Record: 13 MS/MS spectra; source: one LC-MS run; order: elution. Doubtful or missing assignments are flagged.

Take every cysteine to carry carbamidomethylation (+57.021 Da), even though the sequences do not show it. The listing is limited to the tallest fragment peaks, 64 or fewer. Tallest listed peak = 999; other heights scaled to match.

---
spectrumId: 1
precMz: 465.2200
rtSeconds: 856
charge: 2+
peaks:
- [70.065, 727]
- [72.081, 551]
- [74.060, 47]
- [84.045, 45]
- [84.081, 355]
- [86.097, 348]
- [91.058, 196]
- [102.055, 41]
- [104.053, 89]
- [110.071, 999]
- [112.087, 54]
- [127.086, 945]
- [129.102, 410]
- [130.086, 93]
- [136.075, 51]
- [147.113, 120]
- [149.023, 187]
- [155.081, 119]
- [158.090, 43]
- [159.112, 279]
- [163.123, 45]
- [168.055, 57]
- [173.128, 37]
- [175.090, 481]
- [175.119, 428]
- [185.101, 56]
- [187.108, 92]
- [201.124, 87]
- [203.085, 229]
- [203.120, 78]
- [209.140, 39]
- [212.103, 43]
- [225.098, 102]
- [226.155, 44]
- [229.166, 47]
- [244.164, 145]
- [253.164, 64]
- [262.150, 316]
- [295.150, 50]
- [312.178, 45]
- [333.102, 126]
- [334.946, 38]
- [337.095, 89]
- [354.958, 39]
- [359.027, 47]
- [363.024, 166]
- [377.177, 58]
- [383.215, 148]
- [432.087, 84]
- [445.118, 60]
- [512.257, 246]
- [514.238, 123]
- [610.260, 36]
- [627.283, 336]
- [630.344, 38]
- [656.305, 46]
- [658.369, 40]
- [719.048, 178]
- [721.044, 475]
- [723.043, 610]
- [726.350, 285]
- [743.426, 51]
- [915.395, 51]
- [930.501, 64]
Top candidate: AMVDEAHR via the M+1 peak, confident
Intensity explained: 35%
Fragment matches: y1 +R at 175.119 | y2 +H at 312.178 | y3 +A at 383.215 | y4 +E at 512.257 | y5 +D at 627.283 | y6 +V at 726.350 | b2 +AM at 203.085 | y1-NH3 at 158.090 | y2-NH3 at 295.150 | y5-NH3 at 610.260 | a2 at 175.090 | Imm-V at 72.081 | Imm-E-H2O at 84.045 | Imm-E at 102.055 | Imm-M at 104.053 | Imm-H at 110.071 | Imm-R-NH3 at 112.087

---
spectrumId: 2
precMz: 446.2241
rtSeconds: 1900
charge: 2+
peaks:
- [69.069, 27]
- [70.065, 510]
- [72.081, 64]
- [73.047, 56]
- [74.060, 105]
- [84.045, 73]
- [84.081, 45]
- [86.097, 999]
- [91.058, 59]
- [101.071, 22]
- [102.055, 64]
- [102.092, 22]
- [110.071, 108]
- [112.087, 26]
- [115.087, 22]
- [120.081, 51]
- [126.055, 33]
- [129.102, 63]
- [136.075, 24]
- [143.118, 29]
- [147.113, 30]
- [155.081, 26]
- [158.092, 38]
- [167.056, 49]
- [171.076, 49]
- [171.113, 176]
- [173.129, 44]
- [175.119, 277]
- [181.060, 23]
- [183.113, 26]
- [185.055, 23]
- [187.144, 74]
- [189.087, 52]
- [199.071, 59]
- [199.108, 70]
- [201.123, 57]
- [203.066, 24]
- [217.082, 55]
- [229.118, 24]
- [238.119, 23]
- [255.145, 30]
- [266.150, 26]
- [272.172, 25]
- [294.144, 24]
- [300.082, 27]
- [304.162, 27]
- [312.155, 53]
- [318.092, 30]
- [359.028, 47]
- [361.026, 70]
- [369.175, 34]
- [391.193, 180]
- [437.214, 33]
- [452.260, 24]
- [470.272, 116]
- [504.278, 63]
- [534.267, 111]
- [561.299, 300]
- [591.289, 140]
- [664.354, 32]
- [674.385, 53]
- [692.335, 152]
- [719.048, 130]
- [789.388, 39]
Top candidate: TPTGPFDR via the M+1 peak, confident
Intensity explained: 32%
From protein: Putative tropomodulin (G4VJX4)
Location: 58-65
Fragment matches: y1 +R at 175.119 | y3 +FD at 437.214 | y4 +P at 534.267 | y5 +G at 591.289 | y6 +T at 692.335 | y7 +P at 789.388 | b2 +TP at 199.108 | y1-NH3 at 158.092 | a1 at 74.060 | a2 at 171.113 | Imm-P at 70.065 | Imm-R-NH3 at 112.087 | Imm-F at 120.081

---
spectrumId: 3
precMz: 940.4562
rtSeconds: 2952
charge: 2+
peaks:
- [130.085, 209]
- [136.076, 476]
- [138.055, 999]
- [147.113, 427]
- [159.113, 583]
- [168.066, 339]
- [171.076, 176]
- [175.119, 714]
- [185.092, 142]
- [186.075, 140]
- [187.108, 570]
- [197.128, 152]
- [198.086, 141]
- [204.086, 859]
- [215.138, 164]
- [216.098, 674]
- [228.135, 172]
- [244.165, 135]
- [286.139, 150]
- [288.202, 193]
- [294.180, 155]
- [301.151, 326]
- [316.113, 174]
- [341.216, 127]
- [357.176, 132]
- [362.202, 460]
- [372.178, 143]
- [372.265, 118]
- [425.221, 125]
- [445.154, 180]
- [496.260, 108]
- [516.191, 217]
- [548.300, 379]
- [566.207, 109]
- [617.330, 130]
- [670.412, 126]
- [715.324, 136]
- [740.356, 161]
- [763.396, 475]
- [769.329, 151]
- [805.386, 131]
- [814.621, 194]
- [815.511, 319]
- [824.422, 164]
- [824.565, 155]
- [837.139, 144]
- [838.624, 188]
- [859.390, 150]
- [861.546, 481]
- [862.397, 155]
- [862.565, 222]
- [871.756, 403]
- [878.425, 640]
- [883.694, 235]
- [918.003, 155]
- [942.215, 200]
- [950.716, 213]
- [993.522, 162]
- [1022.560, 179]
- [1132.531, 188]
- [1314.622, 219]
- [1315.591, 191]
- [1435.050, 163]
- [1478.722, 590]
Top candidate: SVNTPSTNSIDSQSVSQK via the M+1 peak, likely; else SVNTPSTN[+0.9840]SIDSQSVSQK, unlikely
Fragment matches (best match): y1 +K at 147.113 | y3 +SQ at 362.202 | y5 +SV at 548.300 | y7 +SQ at 763.396 | y8 +D at 878.425 | y9(2+) +I at 496.260 | b2 +SV at 187.108 | b3 +N at 301.151 | y1-NH3 at 130.085 | a2 at 159.113 | int. TPS at 286.139

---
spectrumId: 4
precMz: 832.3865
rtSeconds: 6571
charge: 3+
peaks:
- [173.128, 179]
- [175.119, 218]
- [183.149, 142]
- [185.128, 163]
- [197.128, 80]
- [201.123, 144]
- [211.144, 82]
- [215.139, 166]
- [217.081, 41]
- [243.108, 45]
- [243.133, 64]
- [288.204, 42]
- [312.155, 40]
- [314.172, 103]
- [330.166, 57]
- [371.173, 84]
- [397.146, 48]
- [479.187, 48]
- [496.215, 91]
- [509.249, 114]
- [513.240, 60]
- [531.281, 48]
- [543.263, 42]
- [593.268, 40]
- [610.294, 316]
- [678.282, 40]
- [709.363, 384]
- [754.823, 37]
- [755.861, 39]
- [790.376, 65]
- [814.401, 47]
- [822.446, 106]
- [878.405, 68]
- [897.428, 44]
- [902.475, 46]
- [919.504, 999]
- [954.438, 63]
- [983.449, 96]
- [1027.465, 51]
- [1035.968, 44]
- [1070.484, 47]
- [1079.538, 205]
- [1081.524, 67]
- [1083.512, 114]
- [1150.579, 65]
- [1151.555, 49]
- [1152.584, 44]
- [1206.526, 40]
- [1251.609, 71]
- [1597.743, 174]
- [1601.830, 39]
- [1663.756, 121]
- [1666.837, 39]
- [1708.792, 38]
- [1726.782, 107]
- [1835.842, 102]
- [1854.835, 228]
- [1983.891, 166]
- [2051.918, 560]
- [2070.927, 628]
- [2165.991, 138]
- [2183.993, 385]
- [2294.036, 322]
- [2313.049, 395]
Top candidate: SLEISEQEAAQ[+0.9840]REEAYEENIR, possible; else SLEISEQEAAQREEAYEEN[+0.9840]IR, unlikely
Fragment matches (best match): y1 +R at 175.119 | y2 +I at 288.204 | y4 +EN at 531.281 | y13(2+) at 790.376 | y14 +E at 1708.792 | y16(2+) +EQ at 983.449 | y18 +IS at 2165.991 | y18(2+) at 1083.512 | b2 +SL at 201.123 | b3 +E at 330.166 | b16 at 1835.842 | b3-H2O at 312.155 | a2 at 173.128

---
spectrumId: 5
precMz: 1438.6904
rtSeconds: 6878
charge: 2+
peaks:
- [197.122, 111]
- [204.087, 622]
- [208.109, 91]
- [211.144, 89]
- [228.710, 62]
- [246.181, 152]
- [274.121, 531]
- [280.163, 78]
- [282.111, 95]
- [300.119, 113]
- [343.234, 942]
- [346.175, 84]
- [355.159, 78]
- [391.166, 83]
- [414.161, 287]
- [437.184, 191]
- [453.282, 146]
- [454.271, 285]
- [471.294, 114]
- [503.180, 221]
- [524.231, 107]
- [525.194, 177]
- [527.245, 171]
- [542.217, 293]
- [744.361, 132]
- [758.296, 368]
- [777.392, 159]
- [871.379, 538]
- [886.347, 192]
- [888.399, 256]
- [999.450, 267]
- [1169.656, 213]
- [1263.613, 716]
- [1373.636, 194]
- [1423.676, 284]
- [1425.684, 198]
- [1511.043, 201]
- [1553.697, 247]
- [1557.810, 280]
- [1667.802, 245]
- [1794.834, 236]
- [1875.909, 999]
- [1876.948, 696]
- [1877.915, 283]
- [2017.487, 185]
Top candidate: LPSDNQTDQPLLECSTESSTSLQPVK via the M+2 peak, probable
Intensity explained: 32%
From protein: ANK_REP_REGION domain-containing protein (A0A3Q0KJ74)
Location: 520-545
Fragment matches: y2 +VK at 246.181 | y3 +P at 343.234 | y4 +Q at 471.294 | y13 at 1423.676 | b2 +LP at 211.144 | b5 +SDN at 527.245 | b8 +QTD at 871.379 | b9 +Q at 999.450 | y4-H2O at 453.282 | y4-NH3 at 454.271 | b3-H2O at 280.163 | int. PSD-H2O at 282.111 | int. PSD at 300.119 | int. PSDN at 414.161 | int. PSDNQ at 542.217

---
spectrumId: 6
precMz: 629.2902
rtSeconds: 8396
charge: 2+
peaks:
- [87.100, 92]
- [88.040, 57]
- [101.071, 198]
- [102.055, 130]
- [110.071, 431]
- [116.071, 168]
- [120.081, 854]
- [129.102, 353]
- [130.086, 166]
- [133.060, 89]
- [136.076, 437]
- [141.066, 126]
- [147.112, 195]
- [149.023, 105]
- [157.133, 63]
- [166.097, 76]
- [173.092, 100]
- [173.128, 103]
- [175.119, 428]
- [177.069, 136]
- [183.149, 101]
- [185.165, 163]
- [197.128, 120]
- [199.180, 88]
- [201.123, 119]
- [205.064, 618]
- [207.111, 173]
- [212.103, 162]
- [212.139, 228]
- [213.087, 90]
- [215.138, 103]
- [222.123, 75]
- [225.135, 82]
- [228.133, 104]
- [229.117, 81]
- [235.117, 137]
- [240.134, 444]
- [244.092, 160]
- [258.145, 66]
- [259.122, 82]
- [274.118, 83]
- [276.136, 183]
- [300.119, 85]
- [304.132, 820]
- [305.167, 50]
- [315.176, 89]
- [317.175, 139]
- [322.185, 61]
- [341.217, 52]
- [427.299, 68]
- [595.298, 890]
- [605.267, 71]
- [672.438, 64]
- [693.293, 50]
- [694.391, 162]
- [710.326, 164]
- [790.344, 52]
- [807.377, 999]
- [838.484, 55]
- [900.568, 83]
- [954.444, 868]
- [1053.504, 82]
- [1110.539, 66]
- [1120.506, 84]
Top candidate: M[+15.9949]GVFPDSWFR, confident
Intensity explained: 56%
From protein: ATP synthase subunit b (G4VJX8)
Location: 96-105
Fragment matches: y1 +R at 175.119 | y2 +F at 322.185 | y4 +SW at 595.298 | y5 +D at 710.326 | y6 +P at 807.377 | y7 +F at 954.444 | y8 +V at 1053.504 | y9 +G at 1110.539 | b2 +M[+15.9949]G at 205.064 | b3 +V at 304.132 | y5-NH3 at 693.293 | y6-NH3 at 790.344 | b2-CH4SO at 141.066 | b3-CH4SO at 240.134 | a2 at 177.069 | a3 at 276.136 | int. PD at 213.087 | int. SW at 274.118 | int. PDS at 300.119 | Imm-D at 88.040 | Imm-F at 120.081

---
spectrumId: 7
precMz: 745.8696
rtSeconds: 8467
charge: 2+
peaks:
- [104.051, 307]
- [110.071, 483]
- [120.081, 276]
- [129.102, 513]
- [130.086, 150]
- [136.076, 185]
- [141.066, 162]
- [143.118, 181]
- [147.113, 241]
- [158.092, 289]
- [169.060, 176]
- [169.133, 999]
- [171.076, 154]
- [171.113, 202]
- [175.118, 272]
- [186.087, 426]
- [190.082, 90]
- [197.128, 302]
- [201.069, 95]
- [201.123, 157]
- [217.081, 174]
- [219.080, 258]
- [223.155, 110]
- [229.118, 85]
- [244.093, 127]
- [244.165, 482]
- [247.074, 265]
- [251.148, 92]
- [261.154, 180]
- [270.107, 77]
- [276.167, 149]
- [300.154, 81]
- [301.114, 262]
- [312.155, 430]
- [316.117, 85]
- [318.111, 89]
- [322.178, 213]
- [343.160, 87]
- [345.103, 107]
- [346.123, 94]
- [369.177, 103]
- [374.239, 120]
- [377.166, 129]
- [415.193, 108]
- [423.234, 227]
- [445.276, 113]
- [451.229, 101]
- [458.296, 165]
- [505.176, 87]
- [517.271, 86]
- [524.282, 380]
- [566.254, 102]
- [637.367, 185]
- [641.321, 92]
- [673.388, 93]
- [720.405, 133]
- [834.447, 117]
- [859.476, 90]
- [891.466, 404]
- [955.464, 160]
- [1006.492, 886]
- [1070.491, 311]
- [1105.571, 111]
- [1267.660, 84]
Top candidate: DGQAM[+15.9949]LWDLALNK, probable
Intensity explained: 15%
Fragment matches: y1 +K at 147.113 | y2 +N at 261.154 | y3 +L at 374.239 | y4 +A at 445.276 | y6 +DL at 673.388 | b3 +DGQ at 301.114 | y1-H2O at 129.102 | y1-NH3 at 130.086 | Imm-M at 104.051

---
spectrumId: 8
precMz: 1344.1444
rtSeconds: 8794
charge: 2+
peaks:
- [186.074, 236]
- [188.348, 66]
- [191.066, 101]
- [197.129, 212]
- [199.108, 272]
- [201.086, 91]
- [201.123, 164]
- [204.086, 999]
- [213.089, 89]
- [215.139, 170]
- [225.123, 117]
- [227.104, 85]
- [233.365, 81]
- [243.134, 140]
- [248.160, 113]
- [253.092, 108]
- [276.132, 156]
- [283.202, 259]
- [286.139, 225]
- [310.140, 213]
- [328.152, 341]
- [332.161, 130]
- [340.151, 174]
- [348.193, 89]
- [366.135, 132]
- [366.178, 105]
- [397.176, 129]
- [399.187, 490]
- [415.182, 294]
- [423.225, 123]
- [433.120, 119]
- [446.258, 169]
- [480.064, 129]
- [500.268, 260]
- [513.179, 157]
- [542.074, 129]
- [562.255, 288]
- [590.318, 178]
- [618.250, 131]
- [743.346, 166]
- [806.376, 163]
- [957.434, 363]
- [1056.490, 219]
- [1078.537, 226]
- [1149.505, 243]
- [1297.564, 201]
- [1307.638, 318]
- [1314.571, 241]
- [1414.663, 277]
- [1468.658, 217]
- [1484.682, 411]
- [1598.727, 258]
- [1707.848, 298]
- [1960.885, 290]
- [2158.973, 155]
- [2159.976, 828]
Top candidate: EIDGLPTEAYIAVEEVHDDGSPTTK via the M+1 peak, probable
Intensity explained: 46%
Fragment matches: y2 +TK at 248.160 | y4 +PT at 446.258 | y6 +GS at 590.318 | y9 +HDD at 957.434 | y10 +V at 1056.490 | y12 +EE at 1314.571 | y14 +AV at 1484.682 | y18 at 1960.885 | y20 +PT at 2158.973 | b2 +EI at 243.134 | b4 +DG at 415.182 | y12-NH3 at 1297.564 | b2-H2O at 225.123 | b3-H2O at 340.151 | b4-H2O at 397.176 | a2 at 215.139 | int. IDG at 286.139 | int. PTE-H2O at 310.140 | int. PTE at 328.152 | int. AYI at 348.193 | int. EVH at 366.178 | int. PTEA at 399.187 | y20 iso1 at 2159.976

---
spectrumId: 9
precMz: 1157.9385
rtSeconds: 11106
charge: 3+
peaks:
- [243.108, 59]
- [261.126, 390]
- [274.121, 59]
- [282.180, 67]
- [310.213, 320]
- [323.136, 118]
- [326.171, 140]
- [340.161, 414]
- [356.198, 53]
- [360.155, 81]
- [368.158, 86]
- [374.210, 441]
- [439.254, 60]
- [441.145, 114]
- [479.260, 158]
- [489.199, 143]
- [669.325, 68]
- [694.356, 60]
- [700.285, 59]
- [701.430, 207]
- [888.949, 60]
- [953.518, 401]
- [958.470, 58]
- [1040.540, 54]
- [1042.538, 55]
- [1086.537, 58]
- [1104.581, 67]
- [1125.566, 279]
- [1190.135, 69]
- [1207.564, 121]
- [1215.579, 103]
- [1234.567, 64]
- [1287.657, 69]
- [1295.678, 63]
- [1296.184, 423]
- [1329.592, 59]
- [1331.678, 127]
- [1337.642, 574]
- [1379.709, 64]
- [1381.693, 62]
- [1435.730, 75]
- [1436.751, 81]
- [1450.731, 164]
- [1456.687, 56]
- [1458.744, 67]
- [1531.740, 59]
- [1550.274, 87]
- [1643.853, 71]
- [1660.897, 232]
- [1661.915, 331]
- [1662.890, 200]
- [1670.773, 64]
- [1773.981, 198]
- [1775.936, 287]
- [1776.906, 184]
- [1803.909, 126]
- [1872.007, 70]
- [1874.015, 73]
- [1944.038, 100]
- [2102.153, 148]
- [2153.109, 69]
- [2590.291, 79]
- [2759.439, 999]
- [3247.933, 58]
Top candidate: unassigned

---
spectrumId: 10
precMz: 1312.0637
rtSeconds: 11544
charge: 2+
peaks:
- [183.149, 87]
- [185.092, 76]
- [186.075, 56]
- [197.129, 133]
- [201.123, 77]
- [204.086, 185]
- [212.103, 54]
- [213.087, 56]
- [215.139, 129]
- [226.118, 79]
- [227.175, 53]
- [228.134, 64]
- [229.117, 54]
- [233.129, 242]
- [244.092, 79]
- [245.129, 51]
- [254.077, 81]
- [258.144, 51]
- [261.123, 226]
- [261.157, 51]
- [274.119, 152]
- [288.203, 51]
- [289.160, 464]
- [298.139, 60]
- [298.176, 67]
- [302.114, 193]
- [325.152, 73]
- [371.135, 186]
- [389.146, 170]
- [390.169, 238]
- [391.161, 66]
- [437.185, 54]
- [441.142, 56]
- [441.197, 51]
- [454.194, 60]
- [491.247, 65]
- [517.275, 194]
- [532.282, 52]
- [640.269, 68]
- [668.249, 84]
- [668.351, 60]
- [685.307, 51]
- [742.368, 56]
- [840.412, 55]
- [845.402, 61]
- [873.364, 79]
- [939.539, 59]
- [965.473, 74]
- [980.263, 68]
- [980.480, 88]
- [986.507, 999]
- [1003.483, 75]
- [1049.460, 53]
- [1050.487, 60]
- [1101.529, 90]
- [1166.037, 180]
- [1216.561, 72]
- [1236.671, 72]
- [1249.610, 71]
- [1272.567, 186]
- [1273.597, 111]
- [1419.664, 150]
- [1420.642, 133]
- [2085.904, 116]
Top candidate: DWSFPYEYDFGNN[+0.9840]GGNQLLDNR via the M+1 peak, likely
Fragment matches: y2 +NR at 289.160 | y4 +LD at 517.275 | y9 at 986.507 | y10 +N[+0.9840] at 1101.529 | y13 +FGN at 1419.664 | b2 +DW at 302.114 | b3 +S at 389.146 | b3-H2O at 371.135 | a2 at 274.119 | int. PYE at 390.169

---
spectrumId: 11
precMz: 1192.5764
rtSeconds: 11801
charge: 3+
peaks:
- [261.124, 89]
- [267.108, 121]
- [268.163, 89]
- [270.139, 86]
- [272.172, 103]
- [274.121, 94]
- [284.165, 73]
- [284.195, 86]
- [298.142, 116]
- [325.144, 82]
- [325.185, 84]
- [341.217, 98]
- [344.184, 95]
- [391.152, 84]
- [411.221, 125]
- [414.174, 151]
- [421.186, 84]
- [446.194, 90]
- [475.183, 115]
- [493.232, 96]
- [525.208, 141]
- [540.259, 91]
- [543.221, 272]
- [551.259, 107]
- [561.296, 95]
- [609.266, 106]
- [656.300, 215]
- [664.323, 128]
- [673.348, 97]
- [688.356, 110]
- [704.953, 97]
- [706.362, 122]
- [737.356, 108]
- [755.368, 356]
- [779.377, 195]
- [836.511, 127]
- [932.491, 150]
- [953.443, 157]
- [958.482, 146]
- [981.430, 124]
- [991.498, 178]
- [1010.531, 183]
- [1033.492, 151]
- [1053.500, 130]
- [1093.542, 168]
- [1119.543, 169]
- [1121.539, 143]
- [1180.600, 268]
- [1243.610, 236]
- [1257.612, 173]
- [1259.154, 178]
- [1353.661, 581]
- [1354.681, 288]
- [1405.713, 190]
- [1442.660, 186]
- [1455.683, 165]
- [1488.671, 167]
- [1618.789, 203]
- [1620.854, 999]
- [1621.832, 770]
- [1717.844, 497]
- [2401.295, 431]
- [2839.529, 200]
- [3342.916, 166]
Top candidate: EFHEIVN[+0.9840]GPLSEYLLNSFEIGDIVGNHASM[+15.9949]VK, probable
Intensity explained: 24%
From protein: Adenylyl cyclase-associated protein (G4LVI8)
Location: 46-77
Fragment matches: y6 at 688.356 | y9 +VGN at 958.482 | y12 +GDI at 1243.610 | y25(2+) at 1353.661 | b3 +EFH at 414.174 | b4 +E at 543.221 | b5 +I at 656.300 | b6 +V at 755.368 | b4-H2O at 525.208 | b6-H2O at 737.356 | b10-H2O at 1119.543 | int. GPL at 268.163 | int. LLN at 341.217 | int. LSEY at 493.232

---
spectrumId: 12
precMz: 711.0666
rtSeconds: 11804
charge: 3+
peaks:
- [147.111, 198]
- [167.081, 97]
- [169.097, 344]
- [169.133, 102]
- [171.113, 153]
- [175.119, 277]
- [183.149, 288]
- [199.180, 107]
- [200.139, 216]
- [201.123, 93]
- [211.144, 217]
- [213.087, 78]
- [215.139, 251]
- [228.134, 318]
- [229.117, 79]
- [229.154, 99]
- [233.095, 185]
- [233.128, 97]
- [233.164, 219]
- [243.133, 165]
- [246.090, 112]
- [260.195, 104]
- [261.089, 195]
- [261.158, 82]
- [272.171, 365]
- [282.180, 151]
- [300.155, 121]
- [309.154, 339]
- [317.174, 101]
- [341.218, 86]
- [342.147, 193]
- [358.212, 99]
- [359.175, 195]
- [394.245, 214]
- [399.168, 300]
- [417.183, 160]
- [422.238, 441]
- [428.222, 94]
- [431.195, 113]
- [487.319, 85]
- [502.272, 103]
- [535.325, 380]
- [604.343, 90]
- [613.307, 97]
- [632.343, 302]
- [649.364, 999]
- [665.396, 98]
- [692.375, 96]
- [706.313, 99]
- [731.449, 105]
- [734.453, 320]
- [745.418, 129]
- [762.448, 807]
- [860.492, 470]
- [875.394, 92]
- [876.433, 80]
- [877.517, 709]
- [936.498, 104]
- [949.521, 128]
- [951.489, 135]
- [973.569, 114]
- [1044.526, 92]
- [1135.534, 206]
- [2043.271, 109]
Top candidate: APIFLGSKDDIIELMNIIK via the M+1 peak, confident
Intensity explained: 19%
Fragment matches: y1 +K at 147.111 | y2 +I at 260.195 | y4 +NI at 487.319 | y6 +LM at 731.449 | y7 +E at 860.492 | y8 +I at 973.569 | b2 +AP at 169.097 | b3 +I at 282.180 | b10 at 1044.526 | y7-NH3(2+) at 422.238 | y9-NH3(2+) at 535.325

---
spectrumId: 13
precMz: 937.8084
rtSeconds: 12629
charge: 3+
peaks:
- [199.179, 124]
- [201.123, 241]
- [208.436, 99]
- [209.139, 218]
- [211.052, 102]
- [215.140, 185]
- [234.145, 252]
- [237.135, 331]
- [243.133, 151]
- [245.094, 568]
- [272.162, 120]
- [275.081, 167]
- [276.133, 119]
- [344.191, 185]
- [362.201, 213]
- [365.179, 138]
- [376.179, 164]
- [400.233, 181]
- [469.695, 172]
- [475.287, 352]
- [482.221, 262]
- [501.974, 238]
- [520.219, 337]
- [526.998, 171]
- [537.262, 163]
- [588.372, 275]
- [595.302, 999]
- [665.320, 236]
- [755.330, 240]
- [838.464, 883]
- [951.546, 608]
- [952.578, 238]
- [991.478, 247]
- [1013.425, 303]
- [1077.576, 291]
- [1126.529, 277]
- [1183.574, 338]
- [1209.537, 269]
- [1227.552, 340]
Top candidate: HVNMICGGSGITPM[+15.9949]FQLLSYILQSK via the M+1 peak, probable; else HVNMICGGSGITP[+15.9949]MFQLLSYILQSK via the M+1 peak, unlikely
Intensity explained: 71%
From protein: NADH-cytochrome b5 reductase (G4LXR9)
Location: 177-201
Fragment matches (best match): y2 +SK at 234.145 | y3 +Q at 362.201 | y4 +L at 475.287 | y5 +I at 588.372 | y7 +SY at 838.464 | y8 +L at 951.546 | b2 +HV at 237.135 | b4 +NM at 482.221 | b5 +I at 595.302 | b6 +C at 755.330 | b10 at 1013.425 | b12 +IT at 1227.552 | y3-H2O at 344.191 | b9-H2O(2+) at 469.695 | b12-H2O at 1209.537 | a2 at 209.139 | int. LS at 201.123 | int. IT at 215.140 | int. PM[+15.9949] at 245.094 | int. GIT at 272.162 | int. CGG at 275.081 | int. FQ at 276.133 | int. PM[+15.9949]FQ at 520.219

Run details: The sample analysed here came from Schistosoma mansoni. Sample conditions: material: male posterior third (back end); time: adult, 45 days after mouse infection; sex: male. Protease used: trypsin.